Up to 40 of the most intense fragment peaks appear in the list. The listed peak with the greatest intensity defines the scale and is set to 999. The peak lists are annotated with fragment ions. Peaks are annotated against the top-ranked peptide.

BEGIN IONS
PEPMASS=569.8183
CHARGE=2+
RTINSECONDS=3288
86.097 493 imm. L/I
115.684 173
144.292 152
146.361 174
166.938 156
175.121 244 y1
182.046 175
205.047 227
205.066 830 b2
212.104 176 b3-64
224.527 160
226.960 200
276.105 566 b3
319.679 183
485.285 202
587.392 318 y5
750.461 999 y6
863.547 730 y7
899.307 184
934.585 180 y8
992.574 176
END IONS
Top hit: M(+15.99)GAIYSLIVR [99%]
Molecular formula: C51H87N13O14S
Precursor mass error: +0.4 ppm
Intensity explained: 68%
Measured neutral mass: 1137.622 Da
Stretches of unproven order: M1-G2, S6-V9

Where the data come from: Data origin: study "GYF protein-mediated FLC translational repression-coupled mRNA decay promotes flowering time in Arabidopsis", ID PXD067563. Organism of origin: Arabidopsis thaliana. Conditions of this sample: material: seedlings; time: 1 week old; genotype: gyf-1 complemented with pGYF1-GYF1-GFP; treatment: GFP-Trap pull-down; extract: GFP-Trap immunoprecipitate, on-bead digest. The digesting enzyme was trypsin. Recorded with HCD fragmentation (instrument: Orbitrap Eclipse).